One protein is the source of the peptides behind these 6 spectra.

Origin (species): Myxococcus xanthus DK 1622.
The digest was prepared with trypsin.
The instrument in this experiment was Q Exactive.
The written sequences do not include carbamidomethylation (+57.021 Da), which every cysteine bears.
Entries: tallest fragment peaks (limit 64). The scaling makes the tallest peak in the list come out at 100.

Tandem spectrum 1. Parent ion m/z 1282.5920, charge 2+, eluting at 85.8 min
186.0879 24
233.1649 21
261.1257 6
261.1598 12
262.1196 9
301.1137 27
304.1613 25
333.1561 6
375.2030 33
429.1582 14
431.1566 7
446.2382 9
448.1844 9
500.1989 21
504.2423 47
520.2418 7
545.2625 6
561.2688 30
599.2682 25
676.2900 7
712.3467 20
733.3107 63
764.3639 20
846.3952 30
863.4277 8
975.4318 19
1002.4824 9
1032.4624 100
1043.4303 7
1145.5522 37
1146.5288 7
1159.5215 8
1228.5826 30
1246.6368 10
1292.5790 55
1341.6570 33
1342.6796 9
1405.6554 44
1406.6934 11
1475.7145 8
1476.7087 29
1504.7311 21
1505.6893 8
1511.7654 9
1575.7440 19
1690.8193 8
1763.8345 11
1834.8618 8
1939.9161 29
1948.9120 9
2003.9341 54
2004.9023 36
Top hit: LFNADPDTDAVIM(ox)IGEIGGDAEER
Est. probability: 99%
Other candidates: none close
Assigned peaks: NA internal = 186.0879; a2 = 233.1649; IM(ox) internal = 261.1257; b2 = 261.1598; FN internal = 262.1196; NAD internal = 301.1137; y2 = 304.1613; FNA internal = 333.1561; b3 = 375.2030; DPDT internal = 429.1582; b4 = 446.2382; FNAD internal = 448.1844; PDTDA internal = 500.1989; y4 = 504.2423; b5 = 561.2688; PDTDAV internal = 599.2682; y6 = 676.2900; y7 = 733.3107; y8 = 846.3952; y9 = 975.4318; y19^2 = 1002.4824; y10 = 1032.4624; b10-NH3 = 1043.4303; y11 = 1145.5522; b11 = 1159.5215; y12-CH4SO = 1228.5826; y12 = 1292.5790; y13-CH4SO = 1341.6570; y13 = 1405.6554; y14 = 1504.7311; y15-CH4SO = 1511.7654; y15 = 1575.7440; y16 = 1690.8193; y19-CH4SO = 1939.9161; y19 = 2003.9341

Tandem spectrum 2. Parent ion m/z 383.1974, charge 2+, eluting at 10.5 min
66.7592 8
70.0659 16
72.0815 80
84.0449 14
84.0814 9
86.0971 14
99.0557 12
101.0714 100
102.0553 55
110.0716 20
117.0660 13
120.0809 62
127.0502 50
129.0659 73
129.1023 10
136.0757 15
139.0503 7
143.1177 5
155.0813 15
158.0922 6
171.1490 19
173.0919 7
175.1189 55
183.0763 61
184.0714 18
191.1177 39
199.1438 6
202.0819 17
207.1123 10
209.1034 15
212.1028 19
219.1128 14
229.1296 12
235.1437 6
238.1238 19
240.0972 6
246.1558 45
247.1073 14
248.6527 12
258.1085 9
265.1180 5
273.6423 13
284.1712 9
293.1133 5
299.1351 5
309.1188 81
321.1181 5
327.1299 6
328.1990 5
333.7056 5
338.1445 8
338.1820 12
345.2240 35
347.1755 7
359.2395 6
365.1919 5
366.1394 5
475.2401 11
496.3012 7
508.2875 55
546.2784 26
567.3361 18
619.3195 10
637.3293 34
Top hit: GAEYVAR
Est. probability: 99%
Other candidates: none close
Assigned peaks: imm. V = 72.0815; imm. E-H2O = 84.0449; a2 = 101.0714; imm. E = 102.0553; b2 = 129.0659; imm. Y = 136.0757; y1-NH3 = 158.0922; y1 = 175.1189; y2-NH3 = 229.1296; b3-H2O = 240.0972; y2 = 246.1558; b3 = 258.1085; y3-NH3 = 328.1990; y3 = 345.2240; y4 = 508.2875; y5-H2O = 619.3195; y5 = 637.3293

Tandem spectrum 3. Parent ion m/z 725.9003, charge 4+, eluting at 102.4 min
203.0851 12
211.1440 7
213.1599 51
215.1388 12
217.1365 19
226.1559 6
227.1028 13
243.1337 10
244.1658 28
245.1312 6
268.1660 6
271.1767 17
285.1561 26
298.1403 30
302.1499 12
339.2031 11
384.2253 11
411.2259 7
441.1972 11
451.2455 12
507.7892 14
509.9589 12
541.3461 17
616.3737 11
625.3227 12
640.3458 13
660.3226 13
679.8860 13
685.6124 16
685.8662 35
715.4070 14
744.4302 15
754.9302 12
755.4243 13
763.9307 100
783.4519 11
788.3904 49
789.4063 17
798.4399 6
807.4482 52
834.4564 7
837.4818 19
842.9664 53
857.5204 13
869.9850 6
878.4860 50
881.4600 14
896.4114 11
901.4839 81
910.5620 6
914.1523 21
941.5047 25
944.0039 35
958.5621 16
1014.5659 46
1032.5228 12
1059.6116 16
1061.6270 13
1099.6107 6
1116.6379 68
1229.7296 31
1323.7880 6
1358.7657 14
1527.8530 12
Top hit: IKAM(ox)EAAGILMAASPAELGTTLQEALKR
Est. probability: 90%
Other candidates: none close
Assigned peaks: MA internal = 203.0851; TL internal = 215.1388; LM-CO internal = 217.1365; EL internal = 243.1337; LM internal = 245.1312; PAE internal = 298.1403; PAEL internal = 411.2259; b9^2 = 451.2455; b10^2 = 507.7892; y5 = 616.3737; y12^2 = 679.8860; y13^2 = 715.4070; y6 = 744.4302; y14-H2O^2 = 754.9302; y14-NH3^2 = 755.4243; y14^2 = 763.9307; b8 = 788.3904; y15-H2O^2 = 798.4399; y15^2 = 807.4482; y16-NH3^2 = 834.4564; b9-CH4SO = 837.4818; y16^2 = 842.9664; y7 = 857.5204; y17^2 = 878.4860; b9 = 901.4839; y18^2 = 944.0039; y8 = 958.5621; b10 = 1014.5659; y9 = 1059.6116; y10-NH3 = 1099.6107; y10 = 1116.6379; y11 = 1229.7296; y12 = 1358.7657

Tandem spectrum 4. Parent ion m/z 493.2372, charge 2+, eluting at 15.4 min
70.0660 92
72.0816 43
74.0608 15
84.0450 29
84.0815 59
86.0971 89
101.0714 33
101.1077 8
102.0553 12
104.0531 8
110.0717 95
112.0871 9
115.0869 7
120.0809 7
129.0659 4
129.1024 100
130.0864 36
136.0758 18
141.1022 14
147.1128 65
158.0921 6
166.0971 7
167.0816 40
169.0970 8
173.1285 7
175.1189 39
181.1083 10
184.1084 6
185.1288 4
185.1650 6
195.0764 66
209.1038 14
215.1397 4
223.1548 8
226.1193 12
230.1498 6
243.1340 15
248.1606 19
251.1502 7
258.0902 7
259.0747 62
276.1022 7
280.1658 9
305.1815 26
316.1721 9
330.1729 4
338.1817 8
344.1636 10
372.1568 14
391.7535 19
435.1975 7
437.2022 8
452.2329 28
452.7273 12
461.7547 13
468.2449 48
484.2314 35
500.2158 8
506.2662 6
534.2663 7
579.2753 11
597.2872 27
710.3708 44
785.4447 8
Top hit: QM(ox)LEYGTK
Est. probability: 99%
Other candidates: none close
Assigned peaks: imm. T = 74.0608; imm. E-H2O = 84.0450; imm. K-NH3 = 84.0815; imm. L/I = 86.0971; a1 = 101.0714; imm. K = 101.1077; imm. E = 102.0553; imm. M = 104.0531; y1-H2O = 129.1024; y1-NH3 = 130.0864; imm. Y = 136.0758; y1 = 147.1128; y2-H2O = 230.1498; y2 = 248.1606; b2-H2O = 258.0902; b2-NH3 = 259.0747; b2 = 276.1022; y3 = 305.1815; b3-NH3 = 372.1568; y4 = 468.2449; parent-H2O^2 = 484.2314; b4-H2O = 500.2158; y5-H2O = 579.2753; y5 = 597.2872; y6 = 710.3708

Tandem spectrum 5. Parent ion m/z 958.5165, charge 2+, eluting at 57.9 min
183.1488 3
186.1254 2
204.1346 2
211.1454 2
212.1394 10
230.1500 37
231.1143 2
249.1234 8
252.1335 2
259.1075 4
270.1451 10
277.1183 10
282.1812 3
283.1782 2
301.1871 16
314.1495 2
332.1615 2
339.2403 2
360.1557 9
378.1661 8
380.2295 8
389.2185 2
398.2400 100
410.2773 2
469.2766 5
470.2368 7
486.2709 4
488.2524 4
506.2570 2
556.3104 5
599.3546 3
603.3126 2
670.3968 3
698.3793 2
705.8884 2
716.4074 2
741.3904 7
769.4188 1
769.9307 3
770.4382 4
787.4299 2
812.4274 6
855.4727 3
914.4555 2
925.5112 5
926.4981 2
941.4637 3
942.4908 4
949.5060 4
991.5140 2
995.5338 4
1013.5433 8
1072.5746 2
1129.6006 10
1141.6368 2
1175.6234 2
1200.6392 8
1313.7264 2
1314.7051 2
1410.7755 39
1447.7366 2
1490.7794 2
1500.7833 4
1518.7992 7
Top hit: EFTKPIAGFIAGQSAPPGK
Est. probability: 99%
Other candidates: none close
Assigned peaks: PI-CO internal = 183.1488; y2-H2O = 186.1254; y2 = 204.1346; PI internal = 211.1454; TK-H2O internal = 212.1394; TK internal = 230.1500; a2 = 249.1234; PPG internal = 252.1335; b2-H2O = 259.1075; b2 = 277.1183; PIA internal = 282.1812; y3-H2O = 283.1782; y3 = 301.1871; KPI internal = 339.2403; b3-H2O = 360.1557; b3 = 378.1661; y4-H2O = 380.2295; IAGF internal = 389.2185; y4 = 398.2400; KPIA internal = 410.2773; y5 = 469.2766; PIAGF internal = 486.2709; b4-H2O = 488.2524; b4 = 506.2570; y6 = 556.3104; PIAGFI internal = 599.3546; b5 = 603.3126; b6-H2O = 698.3793; y15^2 = 705.8884; b6 = 716.4074; y8 = 741.3904; b7-H2O = 769.4188; y16^2 = 769.9307; y16^2+i = 770.4382; b7 = 787.4299; y9 = 812.4274; y10 = 925.5112; parent-H2O^2 = 949.5060; b9 = 991.5140; y11 = 1072.5746; y12 = 1129.6006; y13 = 1200.6392; y14 = 1313.7264; y15 = 1410.7755; b15-H2O = 1500.7833; b15 = 1518.7992

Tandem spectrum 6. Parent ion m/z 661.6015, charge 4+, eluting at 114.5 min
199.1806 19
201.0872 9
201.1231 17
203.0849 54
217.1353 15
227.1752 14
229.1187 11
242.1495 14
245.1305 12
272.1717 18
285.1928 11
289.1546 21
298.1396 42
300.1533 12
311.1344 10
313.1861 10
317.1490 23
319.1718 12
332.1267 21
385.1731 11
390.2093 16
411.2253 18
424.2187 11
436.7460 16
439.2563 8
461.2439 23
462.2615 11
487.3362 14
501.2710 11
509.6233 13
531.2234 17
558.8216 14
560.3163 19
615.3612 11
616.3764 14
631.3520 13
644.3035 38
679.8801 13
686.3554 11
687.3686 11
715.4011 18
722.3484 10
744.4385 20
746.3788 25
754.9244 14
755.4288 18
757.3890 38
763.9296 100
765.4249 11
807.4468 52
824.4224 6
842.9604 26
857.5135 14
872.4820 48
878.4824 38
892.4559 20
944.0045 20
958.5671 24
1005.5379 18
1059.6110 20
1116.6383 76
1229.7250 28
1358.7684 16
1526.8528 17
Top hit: AMEAAGILMAASPAELGTTLQEALKR
Est. probability: 99%
Other candidates: none close
Assigned peaks: IL-CO internal = 199.1806; EA internal = 201.0872; b2 = 203.0849; LM-CO internal = 217.1353; IL internal = 227.1752; LQ internal = 242.1495; LM internal = 245.1305; PAE internal = 298.1396; ELG internal = 300.1533; AAGI internal = 313.1861; b3 = 332.1267; SPAE internal = 385.1731; PAEL internal = 411.2253; y4 = 487.3362; y14^3 = 509.6233; b6 = 531.2234; y10^2 = 558.8216; y11^2 = 615.3612; y5 = 616.3764; b7 = 644.3035; y12^2 = 679.8801; y13^2 = 715.4011; y6 = 744.4385; y14-H2O^2 = 754.9244; y14-H2O^2+i = 755.4288; b8 = 757.3890; y14^2 = 763.9296; y15^2 = 807.4468; y16^2 = 842.9604; y7 = 857.5135; y17^2 = 878.4824; y18^2 = 944.0045; y8 = 958.5671; y9 = 1059.6110; y10 = 1116.6383; y11 = 1229.7250; y12 = 1358.7684; y14 = 1526.8528

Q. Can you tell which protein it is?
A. Succinate--CoA ligase [ADP-forming] subunit alpha (sucD, Q1D6I8).

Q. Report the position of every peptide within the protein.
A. QMLEYGTK (27-34), LFNADPDTDAVIMIGEIGGDAEER (197-220), GAEYVAR (221-227), EFTKPIAGFIAGQSAPPGK (228-246), IKAMEAAGILMAASPAELGTTLQEALKR (266-293), AMEAAGILMAASPAELGTTLQEALKR (268-293).

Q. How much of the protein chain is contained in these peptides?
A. In residues: 86 of 299, or 29%.